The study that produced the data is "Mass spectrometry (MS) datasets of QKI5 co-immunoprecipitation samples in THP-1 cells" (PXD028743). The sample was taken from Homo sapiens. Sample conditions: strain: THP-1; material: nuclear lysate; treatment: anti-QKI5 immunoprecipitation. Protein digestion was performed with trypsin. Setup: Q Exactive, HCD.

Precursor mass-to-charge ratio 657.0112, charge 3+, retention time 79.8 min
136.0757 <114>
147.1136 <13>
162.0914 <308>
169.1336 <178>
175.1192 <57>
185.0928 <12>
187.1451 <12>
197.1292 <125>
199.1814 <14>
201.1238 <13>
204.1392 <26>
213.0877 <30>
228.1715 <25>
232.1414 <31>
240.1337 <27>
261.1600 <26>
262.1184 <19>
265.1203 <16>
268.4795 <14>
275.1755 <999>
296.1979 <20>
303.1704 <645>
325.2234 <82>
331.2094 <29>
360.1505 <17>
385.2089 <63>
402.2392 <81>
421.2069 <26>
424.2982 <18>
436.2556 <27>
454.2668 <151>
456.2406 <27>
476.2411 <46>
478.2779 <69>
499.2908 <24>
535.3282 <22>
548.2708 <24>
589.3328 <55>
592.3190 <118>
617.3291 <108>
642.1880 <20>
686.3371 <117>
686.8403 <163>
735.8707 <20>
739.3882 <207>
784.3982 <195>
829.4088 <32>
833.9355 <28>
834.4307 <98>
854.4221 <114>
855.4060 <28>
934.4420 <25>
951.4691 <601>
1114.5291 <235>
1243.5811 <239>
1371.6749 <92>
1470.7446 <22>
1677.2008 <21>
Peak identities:
175.1192 → y1
232.1414 → y2
331.2094 → y3
478.2779 → y4
592.3190 → y5
739.3882 → y6
854.4221 → y7
951.4691 → y8
476.2411 → y8++
1114.5291 → y9
1243.5811 → y10
1371.6749 → y11
686.3371 → y11++
1470.7446 → y12
735.8707 → y12++
784.3982 → y13++
833.9355 → y14++
303.1704 → b2
402.2392 → b3
499.2908 → b4
934.4420 → y8-NH3
275.1755 → a2
169.1336 → internal-VP-CO
185.0928 → internal-PD-CO
197.1292 → internal-VP
213.0877 → internal-PD
228.1715 → internal-VK
262.1184 → internal-FN
296.1979 → internal-VPV
325.2234 → internal-PVK
421.2069 → internal-KEY
454.2668 → internal-PVKE
617.3291 → internal-PVKEY
136.0757 → imm Y
686.8403 → y11++ isotope
Proposed peptides:
  [+26.0157]-LYVPVKEYPDFNFVGR (confidence 85%)
Mods: an acetaldehyde adduct on the N-terminus
Monoisotopic mass: 1968.0145 Da
Precursor mass error: -1.4 ppm
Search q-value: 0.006
Protein: KH domain-containing RNA-binding protein QKI (QKI, Q96PU8)
Position in protein: 86-101
Observed mass: 1968.012 Da
Order taken from the database: L1-Y2